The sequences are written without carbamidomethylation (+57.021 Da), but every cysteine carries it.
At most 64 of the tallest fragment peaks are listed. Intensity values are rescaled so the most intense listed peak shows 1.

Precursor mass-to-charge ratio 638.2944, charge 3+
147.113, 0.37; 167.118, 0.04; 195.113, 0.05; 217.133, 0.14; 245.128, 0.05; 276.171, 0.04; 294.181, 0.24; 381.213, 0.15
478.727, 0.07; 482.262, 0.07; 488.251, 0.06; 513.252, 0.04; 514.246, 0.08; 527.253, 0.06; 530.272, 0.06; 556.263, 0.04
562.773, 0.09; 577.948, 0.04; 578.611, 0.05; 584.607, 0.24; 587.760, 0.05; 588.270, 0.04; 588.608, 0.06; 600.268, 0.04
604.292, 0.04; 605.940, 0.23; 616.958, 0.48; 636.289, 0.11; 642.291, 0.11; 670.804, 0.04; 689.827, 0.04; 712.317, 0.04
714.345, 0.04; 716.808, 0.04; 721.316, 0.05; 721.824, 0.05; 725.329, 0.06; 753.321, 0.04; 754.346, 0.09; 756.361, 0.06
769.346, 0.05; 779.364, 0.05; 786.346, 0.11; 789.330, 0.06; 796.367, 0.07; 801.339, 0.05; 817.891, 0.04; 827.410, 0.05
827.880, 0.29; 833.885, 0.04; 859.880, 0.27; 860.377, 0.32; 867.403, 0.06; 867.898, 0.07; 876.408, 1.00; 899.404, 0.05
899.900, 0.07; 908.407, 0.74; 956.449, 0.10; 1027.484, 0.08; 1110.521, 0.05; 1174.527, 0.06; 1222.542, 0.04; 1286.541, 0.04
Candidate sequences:
1. PPFERPEAEAM[+15.9949]CTSFK (prob. 90%)
Chemical formula: C83H125N21O27S2 | Theoretical neutral mass: 1911.8495 Da | Intensity explained: 76% | Cleavages seen: 12 of 15 | Protein match: Albumin (Alb, P07724) | Neutral mass: 1911.861 Da | Residues the ladder does not order: P6-E9
Fragment assignments:
876.408 y15-CH4SO++
908.407 y15++
616.958 precursor-CH4SO+++
147.113 y1
860.377 y14++ isotope
827.880 y14-CH4SO++
859.880 y14++
294.181 y2
605.940 y15+++
381.213 y3
217.133 internal PF-CO
642.291 y5
786.346 y13++
636.289 b11++
562.773 b10++
754.346 y13-CH4SO++
899.900 y15-NH3++
482.262 y4
796.367 y7-CH4SO
530.272 internal PFER
527.253 b9++
725.329 y6-CH4SO
789.330 y6
899.404 y15-H2O++
721.824 y12++
245.128 internal PF
801.339 b14-H2O++
195.113 b2
276.171 y2-H2O
167.118 a2
1222.542 y11-CH4SO
1286.541 y11
689.827 y12-CH4SO++

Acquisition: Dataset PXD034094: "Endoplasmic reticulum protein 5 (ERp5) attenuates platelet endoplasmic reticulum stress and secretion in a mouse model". Sample source (organism): Mus musculus. Digestion was done with trypsin. The spectra come from Q Exactive HF, and fragmentation was by HCD.